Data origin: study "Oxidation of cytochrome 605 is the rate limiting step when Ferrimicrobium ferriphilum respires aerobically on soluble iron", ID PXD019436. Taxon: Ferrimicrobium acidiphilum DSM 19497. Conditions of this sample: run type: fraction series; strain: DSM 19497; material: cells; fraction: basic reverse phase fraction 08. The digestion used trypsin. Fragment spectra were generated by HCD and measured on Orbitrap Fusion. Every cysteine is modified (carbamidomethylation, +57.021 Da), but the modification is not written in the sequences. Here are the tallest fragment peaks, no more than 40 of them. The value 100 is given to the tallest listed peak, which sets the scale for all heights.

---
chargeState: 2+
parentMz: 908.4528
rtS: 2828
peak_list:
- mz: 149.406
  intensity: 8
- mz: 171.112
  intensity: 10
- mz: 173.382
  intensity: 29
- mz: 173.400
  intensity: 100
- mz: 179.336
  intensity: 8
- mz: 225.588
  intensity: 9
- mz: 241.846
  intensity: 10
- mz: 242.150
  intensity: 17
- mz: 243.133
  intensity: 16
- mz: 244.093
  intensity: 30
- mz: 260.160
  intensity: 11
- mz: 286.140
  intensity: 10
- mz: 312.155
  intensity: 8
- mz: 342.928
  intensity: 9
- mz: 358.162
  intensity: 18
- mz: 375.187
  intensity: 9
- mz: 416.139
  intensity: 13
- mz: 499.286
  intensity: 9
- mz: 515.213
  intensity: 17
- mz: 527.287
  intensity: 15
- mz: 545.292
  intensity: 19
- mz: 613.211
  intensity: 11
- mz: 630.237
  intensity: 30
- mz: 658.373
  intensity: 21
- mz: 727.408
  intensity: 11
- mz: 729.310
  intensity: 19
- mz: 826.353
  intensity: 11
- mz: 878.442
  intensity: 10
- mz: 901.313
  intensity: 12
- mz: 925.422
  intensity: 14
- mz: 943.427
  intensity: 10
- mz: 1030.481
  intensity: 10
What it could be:
* DVDGNEVTLSQLGLDQL [near certain]
Modifications: none; Formula: C76H126N20O31; From protein: Trigger factor (tig, A0A0D8FY46); Protein positions: 427-443; Protein's organism: Ferrimicrobium acidiphilum; Measured neutral mass: 1814.891 Da; Termini: one end was not made by the enzyme
Identified fragments: b6 at 630.237; y6 at 658.373; y5 at 545.292; b7 at 729.310; y3-NH3 at 358.162; y2-H2O at 242.150; y2-NH3 at 243.133; y5-H2O at 527.287; b9-H2O at 925.422; int. DGNE at 416.139; b6-NH3 at 613.211; y2 at 260.160; b10 at 1030.481; b9 at 943.427; int. GLD at 286.140; y3 at 375.187